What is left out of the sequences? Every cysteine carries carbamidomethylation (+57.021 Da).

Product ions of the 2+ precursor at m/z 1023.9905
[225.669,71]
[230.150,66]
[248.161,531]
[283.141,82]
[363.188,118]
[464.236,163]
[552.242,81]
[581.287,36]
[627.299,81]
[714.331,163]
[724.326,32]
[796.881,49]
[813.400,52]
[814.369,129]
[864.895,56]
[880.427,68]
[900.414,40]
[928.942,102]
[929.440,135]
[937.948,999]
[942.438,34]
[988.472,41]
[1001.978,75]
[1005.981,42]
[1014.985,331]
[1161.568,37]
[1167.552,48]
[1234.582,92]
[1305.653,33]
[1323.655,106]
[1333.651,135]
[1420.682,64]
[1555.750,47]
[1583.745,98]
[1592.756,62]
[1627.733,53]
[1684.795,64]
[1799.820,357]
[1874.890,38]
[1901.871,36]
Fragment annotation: y2 +TK = 248.161; y3 +D = 363.188; y4 +T = 464.236; y5 +Y = 627.299; y6 +S = 714.331; y7 +V = 813.400; y8 +E = 942.438; y10 +PQ = 1167.552; y11 +R = 1323.655; y14 +GPD = 1592.756; y14²⁺ = 796.881; y17 +PGQ = 1874.890; y17²⁺ = 937.948; y18²⁺ +T = 988.472; b8 = 724.326; b9 +R = 880.427; b12 +PQE = 1234.582; b13 +V = 1333.651; b14 +S = 1420.682; b15 +Y = 1583.745; b16 +T = 1684.795; b17 +D = 1799.820; b17²⁺ = 900.414; y2-H2O = 230.150; y11-H2O = 1305.653; y17-H2O²⁺ = 928.942; y17-NH3²⁺ = 929.440; a15 = 1555.750; prec-H2O²⁺ = 1014.985; PGQ internal = 283.141; PGQGPD internal = 552.242
Proposed peptides:
  ATPGQGPDRPQEVSYTDTK (firm)
Modifications: none
Monoisotopic mass: 2045.9654 Da
Error: +0.5 ppm
Bonds covered: 12 of 18
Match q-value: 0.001
Source protein: Glycogen synthase kinase-3 beta (GSK3B, P49841)
Measured neutral mass: 2045.966 Da
Termini: one end was not made by the enzyme
Stretches of unproven order: P3-Q5, G6-D8, P10-Q11, T18-K19

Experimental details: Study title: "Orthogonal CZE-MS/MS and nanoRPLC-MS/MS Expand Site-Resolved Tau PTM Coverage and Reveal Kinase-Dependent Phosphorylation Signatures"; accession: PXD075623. The specimen is from Homo sapiens. Sample details: material: recombinant tau protein; treatment: GSK3β in vitro phosphorylation; tau isoform: 0N3R. Digestion: trypsin. Note that the data were acquired on Orbitrap Exploris 480 with HCD fragmentation.